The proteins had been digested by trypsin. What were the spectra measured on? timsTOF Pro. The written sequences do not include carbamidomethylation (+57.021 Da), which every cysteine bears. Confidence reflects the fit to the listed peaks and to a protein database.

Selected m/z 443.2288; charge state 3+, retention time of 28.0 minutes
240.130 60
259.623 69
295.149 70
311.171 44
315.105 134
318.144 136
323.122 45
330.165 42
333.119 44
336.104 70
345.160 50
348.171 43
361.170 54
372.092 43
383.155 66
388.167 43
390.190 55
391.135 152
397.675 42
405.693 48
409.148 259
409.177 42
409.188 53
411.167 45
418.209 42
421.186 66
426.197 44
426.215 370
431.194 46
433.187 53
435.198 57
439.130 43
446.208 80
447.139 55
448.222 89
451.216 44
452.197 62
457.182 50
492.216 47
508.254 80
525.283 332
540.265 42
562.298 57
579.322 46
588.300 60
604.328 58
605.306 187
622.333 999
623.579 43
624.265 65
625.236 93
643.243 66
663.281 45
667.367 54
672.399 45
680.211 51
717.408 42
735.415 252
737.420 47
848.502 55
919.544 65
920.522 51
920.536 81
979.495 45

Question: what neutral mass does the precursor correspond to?
1326.665 Da [(m/z − 1.00728) × 3].

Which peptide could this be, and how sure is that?
#1 FCTALLPVNHR [high]

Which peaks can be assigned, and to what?
622.333: y5
426.215: y3
525.283: y4
409.148: b3
735.415: y6
605.306: y5-NH3
391.135: b3-H2O
448.222: int. PVNH
508.254: y4-NH3
295.149: y2-NH3
919.544: y8
848.502: y7
409.188: y3-NH3
333.119: int. CTA

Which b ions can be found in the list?
b3.

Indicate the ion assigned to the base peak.
m/z 622.333 corresponds to y5, i.e. the last 5 residues (PVNHR), charge 1+.

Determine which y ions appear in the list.
y3, y4, y5, y6, y7 and y8.

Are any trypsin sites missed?
The peptide contains none.